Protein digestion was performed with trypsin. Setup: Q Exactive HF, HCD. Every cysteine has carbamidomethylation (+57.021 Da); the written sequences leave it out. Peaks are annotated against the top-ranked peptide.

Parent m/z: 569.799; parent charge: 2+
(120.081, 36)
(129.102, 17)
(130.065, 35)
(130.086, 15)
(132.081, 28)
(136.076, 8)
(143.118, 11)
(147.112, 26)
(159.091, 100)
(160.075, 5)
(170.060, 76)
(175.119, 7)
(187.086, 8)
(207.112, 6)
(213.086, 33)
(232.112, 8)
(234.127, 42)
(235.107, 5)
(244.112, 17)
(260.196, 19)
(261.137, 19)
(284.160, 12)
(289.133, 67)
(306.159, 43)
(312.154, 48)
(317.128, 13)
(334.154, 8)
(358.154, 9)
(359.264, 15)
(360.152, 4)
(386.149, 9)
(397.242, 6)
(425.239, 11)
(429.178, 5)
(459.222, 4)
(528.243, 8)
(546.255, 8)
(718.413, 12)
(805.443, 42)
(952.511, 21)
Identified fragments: 159.09 imm. W; 312.15 internal PDV; 306.16 a2; 805.44 y7; 120.08 imm. F; 147.11 y1; 952.51 y8; 260.20 y2; 129.10 y1-H2O; 130.09 y1-NH3; 359.26 y3; 718.41 y6; 425.24 internal PDVL; 334.15 b2; 459.22 internal FPDV; 360.15 internal FPD
First choice: WFSFPDVLK 99%
Elemental formula: C58H79N11O13; Calculated mass: 1137.5859 Da; Intensity explained: 49%; Cleavages seen: 6 of 8; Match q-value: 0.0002; Precursor neutral mass: 1137.583 Da